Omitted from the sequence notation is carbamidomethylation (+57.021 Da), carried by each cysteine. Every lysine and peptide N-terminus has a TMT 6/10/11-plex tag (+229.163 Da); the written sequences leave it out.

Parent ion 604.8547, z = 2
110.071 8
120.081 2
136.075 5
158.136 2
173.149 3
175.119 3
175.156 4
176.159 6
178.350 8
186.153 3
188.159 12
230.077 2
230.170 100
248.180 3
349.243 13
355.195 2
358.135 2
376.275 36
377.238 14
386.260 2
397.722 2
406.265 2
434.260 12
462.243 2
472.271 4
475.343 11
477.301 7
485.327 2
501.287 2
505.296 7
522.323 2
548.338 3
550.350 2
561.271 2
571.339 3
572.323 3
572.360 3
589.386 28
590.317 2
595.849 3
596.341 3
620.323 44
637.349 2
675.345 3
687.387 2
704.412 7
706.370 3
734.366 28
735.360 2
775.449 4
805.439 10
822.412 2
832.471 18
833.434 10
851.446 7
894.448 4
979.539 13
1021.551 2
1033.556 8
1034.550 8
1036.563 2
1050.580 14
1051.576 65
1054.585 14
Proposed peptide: FGADNVK [confident, 99%]
Modifications: only the fixed ones
Chemical formula: C49[13C]8H91N11[15N]2O15
Precursor mass error: -1.5 ppm
Intensity explained: 61%
Neutral mass: 1207.695 Da
Stretches of unproven order: none
Fragment ions:
| m/z | ion |
|---|---|
| 376.275 | y1+ |
| 475.343 | y2+ |
| 589.386 | y3+ |
| 704.412 | y4+ |
| 775.449 | y5+ |
| 832.471 | y6+ |
| 377.238 | b1+ |
| 434.260 | b2+ |
| 505.296 | b3+ |
| 620.323 | b4+ |
| 734.366 | b5+ |
| 833.434 | b6+ |
| 572.360 | y3-NH3+ |
| 687.387 | y4-NH3+ |
| 349.243 | a1+ |
| 406.265 | a2+ |
| 477.301 | a3+ |
| 706.370 | a5+ |
| 805.439 | a6+ |
| 595.849 | prec-H2O++ |
| 596.341 | prec-NH3++ |
| 230.077 | int DN |
| 358.135 | int GADN |
| 120.081 | imm F |
| 230.170 | tag ion |

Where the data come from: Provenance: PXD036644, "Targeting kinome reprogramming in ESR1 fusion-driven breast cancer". The study covers Homo sapiens and Mus musculus. The sample: material: patient-derived xenograft tumor; clinical group: ER-positive breast cancer; fraction: 05. The protein sample was treated with trypsin for digestion. Tandem mass spectra were obtained on LTQ Orbitrap by means of HCD fragmentation.